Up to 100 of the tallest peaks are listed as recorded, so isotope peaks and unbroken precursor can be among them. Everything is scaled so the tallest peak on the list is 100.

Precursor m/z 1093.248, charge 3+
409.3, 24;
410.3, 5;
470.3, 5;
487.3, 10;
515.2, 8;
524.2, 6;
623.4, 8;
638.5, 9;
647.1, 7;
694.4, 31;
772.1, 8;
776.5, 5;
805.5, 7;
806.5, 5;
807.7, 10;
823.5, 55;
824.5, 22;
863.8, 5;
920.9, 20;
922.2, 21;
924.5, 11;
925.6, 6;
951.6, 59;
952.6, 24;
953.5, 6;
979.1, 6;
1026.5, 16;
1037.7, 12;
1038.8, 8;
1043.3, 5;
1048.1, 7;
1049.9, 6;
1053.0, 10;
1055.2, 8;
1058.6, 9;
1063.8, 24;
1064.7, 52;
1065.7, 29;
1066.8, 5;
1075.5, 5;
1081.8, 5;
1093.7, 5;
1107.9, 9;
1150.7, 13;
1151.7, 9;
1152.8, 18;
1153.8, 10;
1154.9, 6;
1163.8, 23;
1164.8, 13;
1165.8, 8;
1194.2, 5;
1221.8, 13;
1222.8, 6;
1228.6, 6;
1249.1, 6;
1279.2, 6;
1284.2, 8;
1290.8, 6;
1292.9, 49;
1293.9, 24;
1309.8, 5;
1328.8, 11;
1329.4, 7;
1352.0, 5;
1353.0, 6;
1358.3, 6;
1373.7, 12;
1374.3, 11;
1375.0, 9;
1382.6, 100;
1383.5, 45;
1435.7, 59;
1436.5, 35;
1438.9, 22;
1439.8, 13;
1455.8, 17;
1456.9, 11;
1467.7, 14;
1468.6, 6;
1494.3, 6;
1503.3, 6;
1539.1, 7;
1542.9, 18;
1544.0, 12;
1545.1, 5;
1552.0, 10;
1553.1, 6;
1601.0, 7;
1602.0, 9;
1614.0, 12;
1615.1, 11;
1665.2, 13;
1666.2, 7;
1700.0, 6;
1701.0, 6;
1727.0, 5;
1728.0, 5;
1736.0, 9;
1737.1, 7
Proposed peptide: AMAAGIPGIRVDGNDLLASYEVIKEAVDYAR, 99%
Molecular formula: C144H233N39O46S; Monoisotopic mass: 3276.6813 Da; Explained intensity: 63%; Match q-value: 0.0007; Source protein: Pyruvate dehydrogenase E1 component subunit alpha (pdhA, Q4AAL8); Observed mass: 3276.722 Da; Stretches of unproven order: A1-A4, G5-I6, P7-V11, G13-D15, Y20-E21, V27-D28, Y29-R31
Peak assignments: y3 409.3, y3 isotope 410.3, b6 515.2, y5 623.4, y6 694.4, y13++ 772.1, b16++ 776.5, y7-H2O 805.5, y14++ 807.7, y7 823.5, y7 isotope 824.5, y16++ 920.9, y25+++ 922.2, y8 951.6, y8 isotope 952.6, b11 1037.7, b11 isotope 1038.8, y19++ 1063.8, y9 1064.7, y9 isotope 1065.7, b22++ 1107.9, b12 1152.8, b12 isotope 1153.8, y10 1163.8, y10 isotope 1164.8, b25++ or y11 1292.9, y25++ 1382.6, b28++ 1435.7, b15 or y26++ 1438.9, y12 1455.8, y12 isotope 1456.9, y27++ 1467.7, y13 1542.9, y13 isotope 1544.0, b16 1552.0, b16 isotope 1553.1, y14 1614.0, y14 isotope 1615.1, y15 1727.0, y15 isotope 1728.0, b18 1736.0, b18 isotope 1737.1

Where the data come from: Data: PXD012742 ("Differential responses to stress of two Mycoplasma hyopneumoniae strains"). Species listed for the study: Mesomycoplasma hyopneumoniae J and Mesomycoplasma hyopneumoniae 7448. The study compares proteome responses to heat and oxidative stress between a pathogenic (7448) and a non-pathogenic (J) strain of Mycoplasma hyopneumoniae. Cultures of each strain were grown under control or stress conditions, with biological replicates each analysed twice by LC-MS/MS. Experimental condition: strain: 7448; treatment: control (no stress). The peptides result from digestion with trypsin. The fragmentation method was CID, and the measurements were made on LTQ Orbitrap Elite. The fragment scans are low resolution (about ±0.5 m/z).